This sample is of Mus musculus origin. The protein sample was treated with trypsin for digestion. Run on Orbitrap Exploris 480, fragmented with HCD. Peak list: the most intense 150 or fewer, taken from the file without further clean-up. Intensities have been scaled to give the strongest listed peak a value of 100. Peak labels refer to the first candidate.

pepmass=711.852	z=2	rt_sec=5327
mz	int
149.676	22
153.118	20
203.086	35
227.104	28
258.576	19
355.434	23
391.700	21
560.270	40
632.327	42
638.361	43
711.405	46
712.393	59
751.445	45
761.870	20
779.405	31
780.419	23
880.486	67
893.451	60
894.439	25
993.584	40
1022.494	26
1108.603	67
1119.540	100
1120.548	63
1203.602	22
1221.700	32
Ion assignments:
- 632.327: y5
- 779.405: y6 +F
- 893.451: y7 +N
- 1022.494: y8 +E
- 1119.540: y9 +P
- 560.270: y9 2+
- 1120.548: y9 M+1
Best match: GVFPENFTERVQ (high)
Modified residues: none
Calculated mass: 1421.6939 Da
Intensity explained: 36%
Bonds covered: 5 of 11
From protein: Myc box-dependent-interacting protein 1 (Bin1, O08539)
Measured neutral mass: 1421.689 Da
Probable co-eluting peptide: MALDIEIATYRK (2+), giving b2 203.086, y5 638.361, y6 751.445, y7 880.486, y9 1108.603